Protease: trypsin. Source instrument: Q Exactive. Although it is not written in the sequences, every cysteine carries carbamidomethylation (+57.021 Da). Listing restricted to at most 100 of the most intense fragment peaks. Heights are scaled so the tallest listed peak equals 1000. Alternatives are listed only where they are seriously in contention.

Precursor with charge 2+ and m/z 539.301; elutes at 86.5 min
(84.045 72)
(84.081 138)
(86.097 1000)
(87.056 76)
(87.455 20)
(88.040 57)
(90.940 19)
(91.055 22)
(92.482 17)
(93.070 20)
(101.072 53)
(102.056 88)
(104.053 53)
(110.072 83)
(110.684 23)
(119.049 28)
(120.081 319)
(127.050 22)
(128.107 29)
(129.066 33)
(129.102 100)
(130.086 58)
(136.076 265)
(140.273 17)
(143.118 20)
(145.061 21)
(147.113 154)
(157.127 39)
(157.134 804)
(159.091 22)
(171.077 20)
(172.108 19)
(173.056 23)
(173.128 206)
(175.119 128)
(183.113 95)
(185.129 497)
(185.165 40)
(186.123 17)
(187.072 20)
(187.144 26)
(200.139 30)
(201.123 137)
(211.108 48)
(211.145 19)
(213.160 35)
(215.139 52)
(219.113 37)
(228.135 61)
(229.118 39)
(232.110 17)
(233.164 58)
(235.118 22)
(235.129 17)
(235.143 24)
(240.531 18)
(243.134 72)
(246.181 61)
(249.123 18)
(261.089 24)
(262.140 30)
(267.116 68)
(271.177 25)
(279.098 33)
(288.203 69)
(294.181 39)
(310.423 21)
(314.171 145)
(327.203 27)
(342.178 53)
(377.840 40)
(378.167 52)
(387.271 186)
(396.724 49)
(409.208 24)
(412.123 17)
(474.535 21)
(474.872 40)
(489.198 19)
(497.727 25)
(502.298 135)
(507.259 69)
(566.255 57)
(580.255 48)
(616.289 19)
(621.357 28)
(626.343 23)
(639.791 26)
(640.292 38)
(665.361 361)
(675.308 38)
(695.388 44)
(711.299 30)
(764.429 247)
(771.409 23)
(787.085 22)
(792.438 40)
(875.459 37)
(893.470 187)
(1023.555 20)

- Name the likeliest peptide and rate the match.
    ALEVYDVIR, 99%

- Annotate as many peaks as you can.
  175.119: y1
288.203: y2
387.271: y3
502.298: y4
665.361: y5
764.429: y6
893.470: y7
185.129: b2
314.171: b3
271.177: y2-NH3
875.459: y7-H2O
157.134: a2
185.165: internal-VI-CO
201.123: internal-EV-CO
211.108: internal-EV-H2O
213.160: internal-VI
215.139: internal-LE-CO
229.118: internal-EV
243.134: internal-LE
279.098: internal-YD
378.167: internal-VYD
84.045: immonium E-H2O
86.097: immonium L/I
88.040: immonium D
102.056: immonium E
136.076: immonium Y

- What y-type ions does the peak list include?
  y1, y2, y3, y4, y5, y6 and y7.

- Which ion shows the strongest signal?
  Assignment for m/z 86.097: immonium L/I, i.e. the immonium ion of leucine or isoleucine.

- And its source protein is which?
  Cytosolic iron-sulfur assembly component 2A (A0A8P4KLN1), residues 33 to 41.

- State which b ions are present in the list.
  b2 and b3.